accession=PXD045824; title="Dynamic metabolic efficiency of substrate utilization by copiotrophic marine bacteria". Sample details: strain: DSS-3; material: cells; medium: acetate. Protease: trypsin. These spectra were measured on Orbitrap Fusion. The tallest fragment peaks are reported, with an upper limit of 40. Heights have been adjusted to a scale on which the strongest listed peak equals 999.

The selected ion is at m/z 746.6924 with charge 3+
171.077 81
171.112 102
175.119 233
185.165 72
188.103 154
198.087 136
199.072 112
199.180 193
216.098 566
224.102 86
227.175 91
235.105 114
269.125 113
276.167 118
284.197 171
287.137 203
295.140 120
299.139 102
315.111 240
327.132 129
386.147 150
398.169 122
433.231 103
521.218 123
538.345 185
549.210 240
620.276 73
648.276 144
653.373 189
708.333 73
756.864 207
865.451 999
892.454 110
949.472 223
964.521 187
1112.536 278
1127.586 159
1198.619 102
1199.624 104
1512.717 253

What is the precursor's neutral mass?
By the relation M = (m/z − 1.00728) × 3, M is 2237.055 Da.

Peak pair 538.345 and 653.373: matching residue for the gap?
Peak-to-peak difference 115.028; matches aspartate (D), residue mass 115.027.

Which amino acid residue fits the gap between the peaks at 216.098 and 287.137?
Measured gap 71.039 versus residue mass 71.037: a match to alanine (A).

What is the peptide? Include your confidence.
NTAYYIPGC(cam)AYVPDDLLHR [very strong, 99%]

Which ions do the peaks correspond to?
175.119 = y1; 188.103 = a2; 198.087 = b2-H2O; 199.072 = b2-NH3; 199.180 = internal-LL-CO; 216.098 = b2; 227.175 = internal-LL; 235.105 = internal-AY; 269.125 = b3-H2O; 287.137 = b3; 299.139 = internal-YY-CO; 315.111 = internal-PGC(cam); 327.132 = internal-YY; 386.147 = internal-PGC(cam)A; 398.169 = internal-AYY; 433.231 = y7++; 538.345 = y4; 549.210 = internal-PGC(cam)AY; 648.276 = internal-PGC(cam)AYV; 653.373 = y5; 708.333 = y12++; 756.864 = y13++; 865.451 = y7; 964.521 = y8; 1127.586 = y9; 1198.619 = y10; 1199.624 = y10 iso1; 1512.717 = y13